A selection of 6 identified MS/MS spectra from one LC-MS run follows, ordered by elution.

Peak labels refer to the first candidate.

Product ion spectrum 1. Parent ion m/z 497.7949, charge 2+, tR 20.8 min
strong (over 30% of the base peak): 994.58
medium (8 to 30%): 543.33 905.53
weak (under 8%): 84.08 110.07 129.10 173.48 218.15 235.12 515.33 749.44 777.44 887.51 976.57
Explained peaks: 218.15 -> y2 +KA | 543.33 -> b5 | 777.44 -> b7 +PH | 905.53 -> b8 +K | 887.51 -> b8-H2O | 515.33 -> a5 | 749.44 -> a7 | 994.58 -> precursor | 84.08 -> imm(K-NH3) | 110.07 -> imm(H)
Likeliest peptide: RLSSVPHKA
Certainty: high, 90%
Bond coverage: 3 of 8; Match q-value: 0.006; Organism: Homo sapiens

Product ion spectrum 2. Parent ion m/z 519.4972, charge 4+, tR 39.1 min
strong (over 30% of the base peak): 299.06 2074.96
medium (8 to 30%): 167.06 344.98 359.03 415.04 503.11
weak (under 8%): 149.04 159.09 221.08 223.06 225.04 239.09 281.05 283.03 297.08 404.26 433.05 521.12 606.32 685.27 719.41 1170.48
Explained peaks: 404.26 -> y3 +KTR | 606.32 -> y5 +SD | 719.41 -> y6 +I | 685.27 -> b5 | 1170.48 -> b9 | 2074.96 -> precursor | 159.09 -> imm(W)
Likeliest peptide: RM[+15.9949]HEDINEEWISDKTR
Certainty: high, 90%
Bond coverage: 5 of 15; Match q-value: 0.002; Organism: Homo sapiens

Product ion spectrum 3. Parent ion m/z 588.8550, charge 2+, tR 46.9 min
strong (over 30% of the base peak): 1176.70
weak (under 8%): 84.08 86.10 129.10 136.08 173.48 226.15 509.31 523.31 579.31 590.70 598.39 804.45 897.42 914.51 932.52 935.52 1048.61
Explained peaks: 598.39 -> y5 | 935.52 -> y8 +SSY | 1048.61 -> y9 +L | 579.31 -> b5 | 932.52 -> b8 +PKQ | 523.31 -> b9^2 +I | 914.51 -> b8-H2O | 1176.70 -> precursor | 84.08 -> imm(K-NH3) | 86.10 -> imm(L/I) | 136.08 -> imm(Y)
Likeliest peptide: KLSSYPKQIL
Certainty: high, 90%
Bond coverage: 5 of 9; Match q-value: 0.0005; Organism: Homo sapiens

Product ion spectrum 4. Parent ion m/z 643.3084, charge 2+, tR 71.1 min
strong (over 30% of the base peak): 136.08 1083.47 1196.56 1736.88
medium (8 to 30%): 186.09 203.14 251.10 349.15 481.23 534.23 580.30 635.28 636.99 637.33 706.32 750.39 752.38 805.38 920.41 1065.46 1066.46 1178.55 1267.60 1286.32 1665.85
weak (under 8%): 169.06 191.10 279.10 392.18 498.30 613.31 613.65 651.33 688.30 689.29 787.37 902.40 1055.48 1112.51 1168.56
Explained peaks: 203.14 -> y2 +LA | 481.23 -> y4 +DY | 580.30 -> y5 +V | 651.33 -> y6 +A | 752.38 -> y7 +T | 186.09 -> b2 +GQ | 349.15 -> b3 +Y | 534.23 -> b5 +GQ | 635.28 -> b6 +T | 706.32 -> b7 +A | 805.38 -> b8 +V | 920.41 -> b9 +D | 1083.47 -> b10 +Y | 1196.56 -> b11 +L | 169.06 -> b2-NH3 | 688.30 -> b7-H2O | 689.29 -> b7-NH3 | 787.37 -> b8-H2O | 902.40 -> b9-H2O | 1065.46 -> b10-H2O | 1178.55 -> b11-H2O | 1055.48 -> a10 | 1168.56 -> a11 | 251.10 -> internal DY-CO | 279.10 -> internal DY | 392.18 -> internal DYL | 136.08 -> imm(Y)
Likeliest peptide: GQYGQTAVDYLA
Certainty: very high, 99%
Bond coverage: 9 of 11; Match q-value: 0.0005; Organism: Homo sapiens

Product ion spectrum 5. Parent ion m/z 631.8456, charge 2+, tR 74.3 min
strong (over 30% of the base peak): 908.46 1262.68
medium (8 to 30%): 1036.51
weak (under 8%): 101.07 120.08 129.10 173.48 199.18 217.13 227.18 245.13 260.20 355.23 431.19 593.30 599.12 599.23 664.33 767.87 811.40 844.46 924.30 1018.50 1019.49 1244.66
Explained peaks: 260.20 -> y2 +KL | 593.30 -> y5 +DAM[+15.9949] | 664.33 -> y6 +A | 811.40 -> y7 +F | 908.46 -> y8 +P | 1036.51 -> y9 +Q | 227.18 -> b2 +LL | 355.23 -> b3 +Q | 844.46 -> y8-CH4SO | 1018.50 -> y9-H2O | 1019.49 -> y9-NH3 | 199.18 -> a2 | 1262.68 -> precursor | 431.19 -> internal PFAD | 101.07 -> imm(Q) | 120.08 -> imm(F)
Likeliest peptide: LLQPFADAM[+15.9949]KL
Certainty: very high, 99%
Bond coverage: 6 of 10; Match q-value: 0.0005; Organism: Homo sapiens

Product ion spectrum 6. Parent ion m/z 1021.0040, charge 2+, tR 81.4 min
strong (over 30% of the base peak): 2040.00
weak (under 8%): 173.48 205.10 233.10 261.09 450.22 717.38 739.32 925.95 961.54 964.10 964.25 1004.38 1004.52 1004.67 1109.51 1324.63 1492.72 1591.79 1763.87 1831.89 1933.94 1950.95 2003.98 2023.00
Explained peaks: 450.22 -> y5 | 717.38 -> y8 +PAV | 233.10 -> b2 +TM | 739.32 -> b6 | 1109.51 -> b9 +LQE | 1324.63 -> b11 +KS | 1492.72 -> b13 +PA | 1591.79 -> b14 +V | 1763.87 -> b16 +AT | 925.95 -> b17^2 +S | 1933.94 -> b18-H2O | 205.10 -> a2
Likeliest peptide: TMMEVFLQEKSPAVATSTA
Certainty: high, 90%
Bond coverage: 8 of 18; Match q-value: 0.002; Organism: Homo sapiens

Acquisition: Species sampled: Homo sapiens. Conditions of this sample: run type: fraction series; strain: SK-N-MC expressing HLA-A*02:01; material: cells; health: Ewing sarcoma; treatment: untreated; extract: HLA class I peptides (bb7.2 immunoprecipitation); fraction: 9. No enzymatic digestion preceded the measurement of these peptides. Instrument = Orbitrap Fusion.